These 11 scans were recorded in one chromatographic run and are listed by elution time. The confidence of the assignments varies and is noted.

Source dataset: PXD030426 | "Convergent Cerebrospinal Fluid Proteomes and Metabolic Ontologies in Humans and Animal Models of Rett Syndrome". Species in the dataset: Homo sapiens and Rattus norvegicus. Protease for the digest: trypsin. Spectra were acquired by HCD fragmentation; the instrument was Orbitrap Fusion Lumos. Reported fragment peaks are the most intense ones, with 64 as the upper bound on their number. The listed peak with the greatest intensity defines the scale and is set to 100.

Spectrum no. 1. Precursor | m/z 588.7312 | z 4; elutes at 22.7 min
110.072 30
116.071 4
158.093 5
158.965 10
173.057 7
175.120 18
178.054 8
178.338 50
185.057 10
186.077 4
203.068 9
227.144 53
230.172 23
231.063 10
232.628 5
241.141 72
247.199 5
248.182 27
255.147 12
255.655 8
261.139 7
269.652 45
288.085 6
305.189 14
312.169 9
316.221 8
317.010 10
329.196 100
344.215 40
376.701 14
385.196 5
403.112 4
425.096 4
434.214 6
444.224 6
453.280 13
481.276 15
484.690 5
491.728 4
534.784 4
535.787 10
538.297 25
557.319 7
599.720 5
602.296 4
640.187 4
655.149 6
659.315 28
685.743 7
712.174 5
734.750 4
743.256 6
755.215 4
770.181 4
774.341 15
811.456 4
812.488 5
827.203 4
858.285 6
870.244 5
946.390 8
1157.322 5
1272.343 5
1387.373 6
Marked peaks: y1 +R at 175.120 | y3 +GP at 329.196 | y4 +D at 444.224 | y6 +GT at 602.296 | y7 +G at 659.315 | y8 +D at 774.341 | y10 +GD at 946.390 | y12(2+) +DD(+21.98) at 599.720 | y14(2+) +GD at 685.743 | y15(2+) +D at 743.256 | y17(2+) +DD at 858.285 | b1 +(+229.16)-N at 344.215 | b2 +H at 481.276 | b2(2+) at 241.141 | b3 +G at 538.297 | b3(2+) at 269.652 | b5(2+) +VD at 376.701 | b6(2+) +D at 434.214 | b7(2+) +D at 491.728 | y1-NH3 at 158.093 | y2-NH3 at 255.147 | y3-NH3 at 312.169 | y15-NH3(2+) at 734.750 | b2-NH3(2+) at 232.628 | b3-NH3(2+) at 261.139 | a1 at 316.221 | a2 at 453.280 | int DG at 173.057 | int DD-CO at 203.068 | int DD at 231.063 | int DDG at 288.085 | int DDDG at 403.112 | int GDDD(+21.98) at 425.096 | imm(H) at 110.072 | intact tag at 230.172
ID: (+229.16)-NHGVDDDGDDDGDDGGTDGPR and a sodium ion in place of a proton (+21.982 Da), position not fixed by the fragments - 90%
Organism: Homo sapiens

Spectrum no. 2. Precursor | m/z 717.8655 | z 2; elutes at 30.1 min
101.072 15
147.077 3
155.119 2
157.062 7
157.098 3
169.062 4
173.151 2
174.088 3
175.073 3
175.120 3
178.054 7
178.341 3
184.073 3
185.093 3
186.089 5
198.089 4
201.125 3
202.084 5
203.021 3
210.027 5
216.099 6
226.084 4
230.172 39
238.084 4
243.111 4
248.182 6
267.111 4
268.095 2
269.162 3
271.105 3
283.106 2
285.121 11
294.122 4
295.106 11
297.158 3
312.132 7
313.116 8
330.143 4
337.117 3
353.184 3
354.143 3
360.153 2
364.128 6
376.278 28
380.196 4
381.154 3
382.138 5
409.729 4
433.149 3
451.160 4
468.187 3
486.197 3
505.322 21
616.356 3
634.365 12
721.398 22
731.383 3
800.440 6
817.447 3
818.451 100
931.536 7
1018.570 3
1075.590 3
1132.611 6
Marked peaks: y1 +K(+229.16) at 376.278 | y2 +E at 505.322 | y3 +E at 634.365 | y4 +S at 721.398 | y5 +P at 818.451 | y6 +L at 931.536 | y7 +S at 1018.570 | y8 +G at 1075.590 | y9 +G at 1132.611 | b2 +SS at 175.073 | b4 +QG at 360.153 | y3-H2O at 616.356 | y5-H2O at 800.440 | b2-H2O at 157.062 | b3-H2O at 285.121 | b6-H2O at 486.197 | a2 at 147.077 | int PS-CO at 157.098 | int GGS-H2O at 184.073 | int PS at 185.093 | int QG at 186.089 | int SQ-H2O at 198.089 | int SL at 201.125 | int GGS at 202.084 | int SQ at 216.099 | int QGG at 243.111 | int SQGG at 330.143 | imm(Q) at 101.072 | intact tag at 230.172
ID: SSQGGSLPSEEK(+229.16) - 99%
Formula: C56[13C]4H100N15[15N]O24; Precursor mass error: -2.5 ppm; Intensity explained: 70%; Cleavages seen: 10 of 11; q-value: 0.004; Organism: Homo sapiens

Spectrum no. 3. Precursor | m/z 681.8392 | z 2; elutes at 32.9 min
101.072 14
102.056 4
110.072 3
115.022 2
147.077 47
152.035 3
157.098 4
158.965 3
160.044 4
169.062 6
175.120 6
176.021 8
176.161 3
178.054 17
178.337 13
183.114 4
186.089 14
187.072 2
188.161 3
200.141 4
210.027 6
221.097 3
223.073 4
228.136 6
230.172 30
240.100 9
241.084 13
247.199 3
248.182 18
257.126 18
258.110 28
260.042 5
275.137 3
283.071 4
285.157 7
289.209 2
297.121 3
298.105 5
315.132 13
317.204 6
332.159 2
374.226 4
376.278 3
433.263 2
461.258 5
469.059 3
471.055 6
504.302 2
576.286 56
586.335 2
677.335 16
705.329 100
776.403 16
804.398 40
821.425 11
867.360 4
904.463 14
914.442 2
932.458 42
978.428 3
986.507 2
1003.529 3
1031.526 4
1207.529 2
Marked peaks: y1 +Q at 147.077 | y2 +Q at 275.137 | y3 +G at 332.159 | b1 +(+229.16)-S at 317.204 | b2 +G at 374.226 | b3 +S at 461.258 | b4 +D at 576.286 | b5 +E at 705.329 | b6 +V at 804.398 | b7 +Q at 932.458 | b8 +V at 1031.526 | y2-H2O at 257.126 | y2-NH3 at 258.110 | y3-NH3 at 315.132 | b7-H2O at 914.442 | a1 at 289.209 | a3 at 433.263 | a5 at 677.335 | a6 at 776.403 | a7 at 904.463 | a8 at 1003.529 | int VG at 157.098 | int GQ at 186.089 | int VQ-CO at 200.141 | int VQ at 228.136 | int QVG at 285.157 | imm(Q) at 101.072 | imm(E) at 102.056 | intact tag at 230.172
ID: (+229.16)-SGSDEVQVGQQ - 99%
Formula: C52[13C]4H92N15[15N]O23; Precursor mass error: +0.9 ppm; Intensity explained: 72%; Cleavages seen: 10 of 10; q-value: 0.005; Organism: Homo sapiens; Termini: one end was not made by the enzyme

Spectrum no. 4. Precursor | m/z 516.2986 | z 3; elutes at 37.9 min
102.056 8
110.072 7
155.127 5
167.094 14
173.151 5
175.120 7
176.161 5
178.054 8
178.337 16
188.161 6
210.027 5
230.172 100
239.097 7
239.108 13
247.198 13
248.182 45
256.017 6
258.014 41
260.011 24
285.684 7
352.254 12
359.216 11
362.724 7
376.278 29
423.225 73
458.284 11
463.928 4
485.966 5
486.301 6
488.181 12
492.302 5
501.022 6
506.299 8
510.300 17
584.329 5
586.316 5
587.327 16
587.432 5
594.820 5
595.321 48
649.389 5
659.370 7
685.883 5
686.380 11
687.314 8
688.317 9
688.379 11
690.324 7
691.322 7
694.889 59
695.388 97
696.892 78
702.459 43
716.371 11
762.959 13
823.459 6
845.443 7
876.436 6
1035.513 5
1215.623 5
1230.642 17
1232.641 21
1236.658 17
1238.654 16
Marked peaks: y1 +K(+229.16) at 376.278 | y3 +LC(+57.02) at 649.389 | y5 +SS at 823.459 | b1 +(+229.16)-K(+229.16) at 587.432 | b2(2+) +D(+21.98) at 362.724 | b5(2+) +SSL at 506.299 | b6(2+) +C(+57.02) at 586.316 | p-H2O(3+) at 510.300 | intact tag at 230.172
ID: (+229.16)-K(+229.16)DSSLC(+57.02)K(+229.16) with a sodium ion in place of a proton (+21.982 Da); the site is not settled - 40%; else anything else - 60%

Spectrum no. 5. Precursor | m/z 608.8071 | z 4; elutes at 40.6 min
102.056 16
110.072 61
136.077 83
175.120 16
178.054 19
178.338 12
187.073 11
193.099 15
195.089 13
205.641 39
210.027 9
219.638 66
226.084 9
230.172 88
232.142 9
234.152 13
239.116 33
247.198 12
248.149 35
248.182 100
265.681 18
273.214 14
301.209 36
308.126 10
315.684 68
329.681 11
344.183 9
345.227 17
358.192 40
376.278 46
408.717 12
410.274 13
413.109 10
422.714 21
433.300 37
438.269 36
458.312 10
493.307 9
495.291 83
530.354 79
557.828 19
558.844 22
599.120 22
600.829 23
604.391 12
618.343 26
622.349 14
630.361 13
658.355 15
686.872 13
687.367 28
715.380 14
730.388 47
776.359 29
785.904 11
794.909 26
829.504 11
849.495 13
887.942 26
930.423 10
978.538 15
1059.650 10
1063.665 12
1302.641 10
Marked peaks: y1 +K(+229.16) at 376.278 | y2 +G at 433.300 | y3 +P at 530.354 | y3(2+) at 265.681 | y6 +GLE at 829.504 | y7(2+) +R at 493.307 | y8(2+) +E at 557.828 | y9(2+) +E at 622.349 | y10(2+) +E at 686.872 | y11(2+) +S at 730.388 | y12(2+) +E at 794.909 | y14(2+) +GE at 887.942 | b1 +(+229.16)-A at 301.209 | b2 +H at 438.269 | b2(2+) at 219.638 | b3 +G at 495.291 | b3(2+) at 248.149 | b4 +Y at 658.355 | b4(2+) at 329.681 | b5 +G at 715.380 | b5(2+) at 358.192 | b6(2+) +E at 422.714 | y12-H2O(2+) at 785.904 | a1 at 273.214 | a2 at 410.274 | a4 at 630.361 | int GE at 187.073 | int HG at 195.089 | imm(E) at 102.056 | imm(H) at 110.072 | imm(Y) at 136.077 | intact tag at 230.172
ID: (+229.16)-AHGYGEESEEERGLEPGK(+229.16) - 99%
Formula: C98[13C]8H164N26[15N]2O37; Precursor mass error: -1.2 ppm; Intensity explained: 61%; Cleavages seen: 15 of 17; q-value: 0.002; Organism: Homo sapiens; Termini: one end was not made by the enzyme

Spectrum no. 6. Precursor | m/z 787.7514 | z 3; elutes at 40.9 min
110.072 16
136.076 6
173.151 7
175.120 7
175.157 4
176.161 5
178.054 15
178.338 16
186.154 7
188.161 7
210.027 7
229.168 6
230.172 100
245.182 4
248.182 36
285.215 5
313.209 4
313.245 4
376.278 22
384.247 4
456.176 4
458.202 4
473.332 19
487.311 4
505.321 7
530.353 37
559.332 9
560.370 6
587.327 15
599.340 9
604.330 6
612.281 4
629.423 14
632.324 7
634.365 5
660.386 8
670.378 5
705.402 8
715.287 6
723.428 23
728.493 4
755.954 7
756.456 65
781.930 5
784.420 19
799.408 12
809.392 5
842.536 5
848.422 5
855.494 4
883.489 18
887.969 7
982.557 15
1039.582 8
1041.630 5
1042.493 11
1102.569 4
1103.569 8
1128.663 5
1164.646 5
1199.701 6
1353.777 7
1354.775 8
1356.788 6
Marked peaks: y1 +K(+229.16) at 376.278 | y2 +E at 505.321 | y3 +E at 634.365 | y4 +A at 705.402 | y8(2+) at 660.386 | y10(2+) +QD at 781.930 | y12(2+) +PD at 887.969 | b2 +(+229.16)-EK(+100.02) at 587.327 | b4 +PD at 799.408 | b6 +QD at 1042.493 | y2-H2O at 487.311 | a2 at 559.332 | intact tag at 230.172
ID: (+229.16)-EK(+100.02)PDQDAEGK(+229.16)AEEK(+229.16) - 90%
Formula: C92[13C]12H168N21[15N]3O37; Precursor mass error: +0.3 ppm; Intensity explained: 29%; Cleavages seen: 7 of 13; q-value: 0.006; Organism: Homo sapiens

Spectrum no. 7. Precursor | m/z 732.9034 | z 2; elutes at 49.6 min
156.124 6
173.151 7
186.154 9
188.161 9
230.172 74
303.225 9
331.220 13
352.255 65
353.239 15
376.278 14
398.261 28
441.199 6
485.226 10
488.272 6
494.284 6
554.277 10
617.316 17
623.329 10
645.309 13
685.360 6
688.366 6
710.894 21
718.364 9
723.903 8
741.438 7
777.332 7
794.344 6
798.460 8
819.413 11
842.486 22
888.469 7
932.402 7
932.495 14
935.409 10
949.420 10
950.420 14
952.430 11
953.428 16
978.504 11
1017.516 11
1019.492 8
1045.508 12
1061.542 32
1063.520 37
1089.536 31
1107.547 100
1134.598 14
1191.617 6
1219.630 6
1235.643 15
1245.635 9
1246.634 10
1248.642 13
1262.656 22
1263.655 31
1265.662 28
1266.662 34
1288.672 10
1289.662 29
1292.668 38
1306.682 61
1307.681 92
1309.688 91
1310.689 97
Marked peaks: y1 +K(+229.16) at 376.278 | y4 +TLE(+21.98) at 741.438 | y5 +T at 842.486 | y7 +YE at 1134.598 | b1 +(+229.16)-T at 331.220 | b2 +Y at 494.284 | b3 +E at 623.329 | b7 at 1089.536 | a1 at 303.225 | a7 at 1061.542 | p-H2O(2+) at 723.903 | intact tag at 230.172
ID: (+229.16)-TYETTLEK(+229.16) and a sodium ion in place of a proton (+21.982 Da), position not fixed by the fragments - 40%; else anything else - 60%

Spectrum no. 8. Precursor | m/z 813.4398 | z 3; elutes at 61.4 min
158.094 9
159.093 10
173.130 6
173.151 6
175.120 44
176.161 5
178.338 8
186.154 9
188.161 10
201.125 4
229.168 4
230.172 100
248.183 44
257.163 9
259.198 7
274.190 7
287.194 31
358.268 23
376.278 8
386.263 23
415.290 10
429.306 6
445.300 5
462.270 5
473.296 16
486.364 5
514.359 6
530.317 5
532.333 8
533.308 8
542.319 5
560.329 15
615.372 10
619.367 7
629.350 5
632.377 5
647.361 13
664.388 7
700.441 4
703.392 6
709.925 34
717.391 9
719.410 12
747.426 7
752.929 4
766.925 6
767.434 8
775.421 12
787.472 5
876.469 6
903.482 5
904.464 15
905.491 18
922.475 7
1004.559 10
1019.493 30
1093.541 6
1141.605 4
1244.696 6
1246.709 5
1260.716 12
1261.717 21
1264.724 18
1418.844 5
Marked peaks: y1 +R at 175.120 | y2 +V at 274.190 | y4 +ST at 462.270 | y5 +A at 533.308 | y6 +V at 632.377 | y7 +S at 719.410 | y8 +W at 905.491 | y9 +V at 1004.559 | y11 +GK(+229.16) at 1418.844 | y11(2+) at 709.925 | y12(2+) +N(+0.98) at 767.434 | b1 +(+229.16)-G at 287.194 | b2 +V at 386.263 | b3 +S at 473.296 | b4 +S at 560.329 | b5 +S at 647.361 | b6 +Q at 775.421 | b7 +E at 904.464 | b8 +N(+0.98) at 1019.493 | b10(2+) +GK(+229.16) at 717.391 | b11(2+) +V at 766.925 | b13(2+) +WS at 903.482 | y1-NH3 at 158.094 | y2-NH3 at 257.163 | b4-H2O at 542.319 | b5-H2O at 629.350 | a1 at 259.198 | a2 at 358.268 | a3 at 445.300 | a4 at 532.333 | a5 at 619.367 | a6 at 747.426 | a7 at 876.469 | int TV-CO at 173.130 | int TV at 201.125 | int GK(+229.16) at 415.290 | int GK(+229.16)V at 514.359 | int N(+0.98)GK(+229.16) at 530.317 | int GK(+229.16)VW at 700.441 | imm(W) at 159.093 | intact tag at 230.172
ID: (+229.16)-GVSSSQEN(+0.98)GK(+229.16)VWSVASTVR isolated at M+1 - 90%
Formula: C99[13C]8H175N27[15N]2O35; Intensity explained: 72%; Cleavages seen: 16 of 18; Organism: Homo sapiens

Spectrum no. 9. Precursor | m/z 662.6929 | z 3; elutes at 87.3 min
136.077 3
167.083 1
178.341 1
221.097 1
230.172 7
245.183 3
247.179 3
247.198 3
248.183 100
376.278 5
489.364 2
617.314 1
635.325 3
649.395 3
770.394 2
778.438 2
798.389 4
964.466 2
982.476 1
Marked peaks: y1 +K(+229.16) at 376.278 | y2 +L at 489.364 | y2(2+) at 245.183 | y3 +C(+57.02) at 649.395 | y4 +Q(+0.98) at 778.438 | b5 at 635.325 | b6 +Y at 798.389 | b8 +PS at 982.476 | b5-H2O at 617.314 | b8-H2O at 964.466 | a6 at 770.394 | imm(Y) at 136.077 | intact tag at 230.172
ID: (+229.16)-SSGSSYPSLLQ(+0.98)C(+57.02)LK(+229.16) - 98%
Formula: C81[13C]8H146N18[15N]2O28S; Precursor mass error: +1.2 ppm; Intensity explained: 25%; Cleavages seen: 7 of 13; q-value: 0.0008; Organism: Sus scrofa

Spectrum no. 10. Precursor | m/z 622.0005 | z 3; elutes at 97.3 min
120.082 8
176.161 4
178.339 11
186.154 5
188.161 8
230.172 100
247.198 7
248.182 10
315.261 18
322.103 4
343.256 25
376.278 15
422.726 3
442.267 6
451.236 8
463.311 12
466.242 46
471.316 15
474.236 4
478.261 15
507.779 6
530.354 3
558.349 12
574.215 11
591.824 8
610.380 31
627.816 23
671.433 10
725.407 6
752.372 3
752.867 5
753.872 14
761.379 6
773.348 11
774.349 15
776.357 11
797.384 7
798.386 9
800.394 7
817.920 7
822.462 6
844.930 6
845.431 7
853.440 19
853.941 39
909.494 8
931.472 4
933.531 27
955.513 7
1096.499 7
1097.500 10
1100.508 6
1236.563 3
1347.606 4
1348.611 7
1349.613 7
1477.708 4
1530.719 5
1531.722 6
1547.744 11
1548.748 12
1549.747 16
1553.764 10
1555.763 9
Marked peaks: y1 +K(+229.16) at 376.278 | y2 +S at 463.311 | y3 +F at 610.380 | y5(2+) +PD(+21.98) at 422.726 | y6 +S at 931.472 | y6(2+) at 466.242 | y11(2+) at 761.379 | b1 +(+229.16)-L at 343.256 | b2 +Q at 471.316 | b3 +S at 558.349 | b4 +L at 671.433 | b6 +FD at 933.531 | y11-H2O(2+) at 752.372 | y11-NH3(2+) at 752.867 | a1 at 315.261 | a3 at 530.354 | int SPD(+21.98) at 322.103 | imm(F) at 120.082 | intact tag at 230.172
ID: (+229.16)-LQSLFDSPDFSK(+229.16) and a sodium ion in place of a proton (+21.982 Da), position not fixed by the fragments - 90%
Organism: Homo sapiens

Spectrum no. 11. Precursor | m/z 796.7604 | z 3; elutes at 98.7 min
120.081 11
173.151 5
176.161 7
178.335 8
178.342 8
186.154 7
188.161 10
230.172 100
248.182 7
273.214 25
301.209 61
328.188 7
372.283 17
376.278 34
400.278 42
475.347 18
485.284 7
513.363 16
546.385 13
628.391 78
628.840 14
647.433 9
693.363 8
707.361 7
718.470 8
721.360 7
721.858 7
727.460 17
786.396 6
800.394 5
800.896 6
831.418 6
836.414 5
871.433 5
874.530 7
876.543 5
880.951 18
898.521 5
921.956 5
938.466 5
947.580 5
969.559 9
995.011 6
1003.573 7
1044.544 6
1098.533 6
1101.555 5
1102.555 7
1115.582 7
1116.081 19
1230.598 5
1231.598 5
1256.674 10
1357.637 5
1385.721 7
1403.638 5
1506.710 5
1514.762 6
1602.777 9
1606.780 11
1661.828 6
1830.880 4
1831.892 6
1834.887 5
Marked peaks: y1 +K(+229.16) at 376.278 | y2 +V at 475.347 | y3 +A at 546.385 | y4 +T at 647.433 | y5 +A at 718.470 | y7 +SA at 876.543 | y8 +A at 947.580 | y11 +GTE(+21.98) at 1256.674 | y11(2+) at 628.840 | y12 +E at 1385.721 | y12(2+) at 693.363 | y13 +E at 1514.762 | y14 +F at 1661.828 | y14(2+) at 831.418 | y15(2+) +V at 880.951 | y16(2+) +D at 938.466 | y17(2+) +L at 995.011 | y18(2+) +V at 1044.544 | b1 +(+229.16)-A at 301.209 | b2 +V at 400.278 | b3 +L at 513.363 | b4 +D at 628.391 | b5 +V at 727.460 | b6 +F at 874.530 | b7 +E at 1003.573 | a1 at 273.214 | a2 at 372.283 | int VLD at 328.188 | imm(F) at 120.081 | intact tag at 230.172
ID: (+229.16)-AVLDVFEEGTEASAATAVK(+229.16) with a sodium ion in place of a proton (+21.982 Da); the site is not settled - 90%
Organism: Homo sapiens